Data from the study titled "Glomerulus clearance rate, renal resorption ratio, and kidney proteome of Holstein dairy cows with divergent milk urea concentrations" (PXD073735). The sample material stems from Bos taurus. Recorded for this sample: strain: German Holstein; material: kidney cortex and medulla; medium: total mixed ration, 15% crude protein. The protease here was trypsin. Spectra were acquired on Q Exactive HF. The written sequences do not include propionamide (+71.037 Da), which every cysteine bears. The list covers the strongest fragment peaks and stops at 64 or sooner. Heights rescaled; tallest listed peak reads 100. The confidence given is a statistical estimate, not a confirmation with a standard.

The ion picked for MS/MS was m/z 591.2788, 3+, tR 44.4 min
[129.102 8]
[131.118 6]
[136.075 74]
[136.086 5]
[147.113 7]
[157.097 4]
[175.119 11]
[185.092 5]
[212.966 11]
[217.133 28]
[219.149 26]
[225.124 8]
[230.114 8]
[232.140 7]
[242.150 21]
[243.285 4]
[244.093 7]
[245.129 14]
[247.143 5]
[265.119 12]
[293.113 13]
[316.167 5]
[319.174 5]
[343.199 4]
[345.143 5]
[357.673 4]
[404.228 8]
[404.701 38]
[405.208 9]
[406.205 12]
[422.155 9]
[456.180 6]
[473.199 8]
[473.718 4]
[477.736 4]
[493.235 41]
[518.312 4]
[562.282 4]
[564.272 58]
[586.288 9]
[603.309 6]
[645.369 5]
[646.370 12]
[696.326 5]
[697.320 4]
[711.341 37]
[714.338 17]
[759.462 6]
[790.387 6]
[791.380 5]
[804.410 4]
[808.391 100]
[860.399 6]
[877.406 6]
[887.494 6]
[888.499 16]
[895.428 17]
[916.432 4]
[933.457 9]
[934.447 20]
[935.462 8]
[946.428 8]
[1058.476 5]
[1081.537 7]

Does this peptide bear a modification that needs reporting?
No.

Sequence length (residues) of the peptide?
The peptide is 16 residues long.

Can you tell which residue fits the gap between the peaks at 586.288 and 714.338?
Spacing 128.050 -> glutamine (Q), residue mass 128.059.

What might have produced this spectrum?
IQTQDQYSPFASSSGR [near certain, 99%]

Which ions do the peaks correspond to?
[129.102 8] [n/a]
[131.118 6] [n/a]
[136.075 74] [Y immonium]
[136.086 5] [n/a]
[147.113 7] [n/a]
[157.097 4] [internal SP-28]
[175.119 11] [y(1)]
[185.092 5] [internal SP]
[212.966 11] [n/a]
[217.133 28] [internal PF-28]
[219.149 26] [n/a]
[225.124 8] [b(2)-17]
[230.114 8] [internal QT]
[232.140 7] [y(2)]
[242.150 21] [b(2)]
[243.285 4] [n/a]
[244.093 7] [internal QD]
[245.129 14] [internal PF]
[247.143 5] [n/a]
[265.119 12] [n/a]
[293.113 13] [n/a]
[316.167 5] [internal PFA]
[319.174 5] [y(3)]
[343.199 4] [b(3)]
[345.143 5] [internal TQD]
[357.673 4] [n/a]
[404.228 8] [n/a]
[404.701 38] [y(8)^2]
[405.208 9] [n/a]
[406.205 12] [y(4)]
[422.155 9] [n/a]
[456.180 6] [n/a]
[473.199 8] [internal QTQD]
[473.718 4] [n/a]
[477.736 4] [n/a]
[493.235 41] [y(5)]
[518.312 4] [n/a]
[562.282 4] [n/a]
[564.272 58] [y(6)]
[586.288 9] [b(5)]
[603.309 6] [n/a]
[645.369 5] [n/a]
[646.370 12] [n/a]
[696.326 5] [b(6)-18]
[697.320 4] [b(6)-17]
[711.341 37] [y(7)]
[714.338 17] [b(6)]
[759.462 6] [n/a]
[790.387 6] [y(8)-18]
[791.380 5] [n/a]
[804.410 4] [n/a]
[808.391 100] [y(8)]
[860.399 6] [n/a]
[877.406 6] [b(7)]
[887.494 6] [n/a]
[888.499 16] [n/a]
[895.428 17] [y(9)]
[916.432 4] [n/a]
[933.457 9] [n/a]
[934.447 20] [n/a]
[935.462 8] [n/a]
[946.428 8] [b(8)-18]
[1058.476 5] [y(10)]
[1081.537 7] [n/a]
Probably co-isolated: YEELQITAGR, 2+, precursor 590.30. Ions: b(2) 293.11, y(4) 404.23, b(3) 422.16, y(6) 645.37, y(8) 887.49